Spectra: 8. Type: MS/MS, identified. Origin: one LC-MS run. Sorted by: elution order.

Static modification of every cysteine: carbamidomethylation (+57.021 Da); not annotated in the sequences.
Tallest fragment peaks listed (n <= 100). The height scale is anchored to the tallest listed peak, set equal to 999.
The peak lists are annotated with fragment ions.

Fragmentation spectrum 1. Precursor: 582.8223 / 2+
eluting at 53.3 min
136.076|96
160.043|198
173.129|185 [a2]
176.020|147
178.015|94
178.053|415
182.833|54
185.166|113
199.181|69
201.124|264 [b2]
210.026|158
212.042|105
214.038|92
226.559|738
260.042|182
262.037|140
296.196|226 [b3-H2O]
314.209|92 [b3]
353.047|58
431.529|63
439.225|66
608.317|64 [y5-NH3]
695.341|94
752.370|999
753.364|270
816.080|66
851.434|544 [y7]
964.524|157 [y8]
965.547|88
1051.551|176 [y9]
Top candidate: ISIEPAHLER (90%)
Modified residues: none

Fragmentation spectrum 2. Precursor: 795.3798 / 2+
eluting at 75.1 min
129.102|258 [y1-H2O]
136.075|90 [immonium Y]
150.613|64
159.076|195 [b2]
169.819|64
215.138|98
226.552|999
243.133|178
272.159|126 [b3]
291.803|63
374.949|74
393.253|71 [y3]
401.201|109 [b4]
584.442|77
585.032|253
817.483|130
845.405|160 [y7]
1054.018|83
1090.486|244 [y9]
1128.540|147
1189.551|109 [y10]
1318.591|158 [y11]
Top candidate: SAIEVNMSYSDFVK (90%)
Modified residues: none

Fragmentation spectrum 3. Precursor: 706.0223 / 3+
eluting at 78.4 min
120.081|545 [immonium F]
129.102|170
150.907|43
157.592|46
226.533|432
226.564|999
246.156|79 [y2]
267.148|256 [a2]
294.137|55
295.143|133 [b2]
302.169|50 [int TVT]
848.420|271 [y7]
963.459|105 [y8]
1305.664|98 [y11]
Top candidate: FFANMTVTLKDPINYDAR (90%)
Modified residues: none

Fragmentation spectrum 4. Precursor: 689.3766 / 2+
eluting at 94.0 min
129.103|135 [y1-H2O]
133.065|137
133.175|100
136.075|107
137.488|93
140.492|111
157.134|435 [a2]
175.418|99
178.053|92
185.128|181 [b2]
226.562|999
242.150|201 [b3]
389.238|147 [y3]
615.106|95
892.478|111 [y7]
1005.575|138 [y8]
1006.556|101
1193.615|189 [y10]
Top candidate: ALGMLENFILEK (90%)
Modified residues: none

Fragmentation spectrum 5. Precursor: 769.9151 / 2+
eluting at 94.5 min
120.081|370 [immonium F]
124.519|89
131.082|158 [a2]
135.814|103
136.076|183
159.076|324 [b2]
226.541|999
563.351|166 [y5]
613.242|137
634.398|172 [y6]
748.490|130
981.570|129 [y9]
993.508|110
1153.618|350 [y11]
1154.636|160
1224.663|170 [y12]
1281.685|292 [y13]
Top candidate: SAVGAGDSFLAGFVLK (90%)
Modified residues: none

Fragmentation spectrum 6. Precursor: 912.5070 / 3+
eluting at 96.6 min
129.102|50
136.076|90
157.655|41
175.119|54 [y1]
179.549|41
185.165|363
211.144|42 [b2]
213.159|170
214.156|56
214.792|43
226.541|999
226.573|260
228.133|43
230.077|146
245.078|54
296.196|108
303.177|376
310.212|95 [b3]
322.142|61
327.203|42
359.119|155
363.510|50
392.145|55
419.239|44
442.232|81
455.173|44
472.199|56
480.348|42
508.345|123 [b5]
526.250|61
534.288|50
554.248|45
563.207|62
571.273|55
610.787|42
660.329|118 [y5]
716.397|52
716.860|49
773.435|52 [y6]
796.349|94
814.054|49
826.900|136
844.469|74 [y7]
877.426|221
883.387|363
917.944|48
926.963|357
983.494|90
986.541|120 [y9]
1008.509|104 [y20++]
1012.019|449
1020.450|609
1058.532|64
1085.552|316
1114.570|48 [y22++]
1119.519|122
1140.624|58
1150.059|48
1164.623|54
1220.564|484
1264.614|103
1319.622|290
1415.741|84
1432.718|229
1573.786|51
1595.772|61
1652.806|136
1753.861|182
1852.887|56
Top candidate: IPVVVLVNNGSASASEIVAAAIKENNR (90%)
Modified residues: none

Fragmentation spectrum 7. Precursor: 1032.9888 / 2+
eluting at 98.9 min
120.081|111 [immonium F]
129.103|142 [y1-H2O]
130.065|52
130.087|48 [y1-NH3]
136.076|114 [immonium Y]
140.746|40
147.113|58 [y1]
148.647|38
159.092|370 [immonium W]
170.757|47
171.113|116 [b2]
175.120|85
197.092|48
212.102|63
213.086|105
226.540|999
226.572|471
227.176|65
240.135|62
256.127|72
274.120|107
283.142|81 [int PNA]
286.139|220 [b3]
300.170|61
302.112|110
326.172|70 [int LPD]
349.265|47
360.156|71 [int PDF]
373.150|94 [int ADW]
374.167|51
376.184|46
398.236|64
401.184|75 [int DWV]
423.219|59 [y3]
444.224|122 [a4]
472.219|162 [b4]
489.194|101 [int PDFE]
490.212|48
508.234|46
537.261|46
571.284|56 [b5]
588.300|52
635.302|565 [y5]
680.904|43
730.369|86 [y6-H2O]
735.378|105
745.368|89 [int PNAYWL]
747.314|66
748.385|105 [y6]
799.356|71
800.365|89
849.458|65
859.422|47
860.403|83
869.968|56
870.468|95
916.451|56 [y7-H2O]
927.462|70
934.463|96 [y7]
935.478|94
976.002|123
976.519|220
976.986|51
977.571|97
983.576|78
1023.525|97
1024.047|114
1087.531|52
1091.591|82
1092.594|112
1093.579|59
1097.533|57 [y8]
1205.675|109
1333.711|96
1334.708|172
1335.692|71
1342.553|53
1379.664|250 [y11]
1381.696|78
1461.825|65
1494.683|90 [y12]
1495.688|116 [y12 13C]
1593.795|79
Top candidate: VADWVDPNAYWLPDFEK (99%)
Modified residues: none

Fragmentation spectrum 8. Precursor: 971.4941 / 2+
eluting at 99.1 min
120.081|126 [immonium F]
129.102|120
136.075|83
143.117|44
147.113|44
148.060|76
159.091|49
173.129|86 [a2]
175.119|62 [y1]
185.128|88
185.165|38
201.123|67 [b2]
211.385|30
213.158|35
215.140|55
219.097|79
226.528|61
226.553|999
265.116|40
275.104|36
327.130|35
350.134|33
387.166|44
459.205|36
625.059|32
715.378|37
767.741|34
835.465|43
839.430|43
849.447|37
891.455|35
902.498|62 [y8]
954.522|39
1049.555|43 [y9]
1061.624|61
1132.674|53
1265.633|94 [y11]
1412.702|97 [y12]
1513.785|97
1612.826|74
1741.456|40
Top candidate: TVDTLFSEFGDLTLVER (90%)
Modified residues: none

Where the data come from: Sample: Fervidobacterium changbaicum. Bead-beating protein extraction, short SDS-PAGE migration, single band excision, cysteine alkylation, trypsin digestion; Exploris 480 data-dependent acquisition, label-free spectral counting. Experimental condition: strain: CBS-1; genome: CP026721. Protease used: trypsin. The data come from Orbitrap Exploris 480.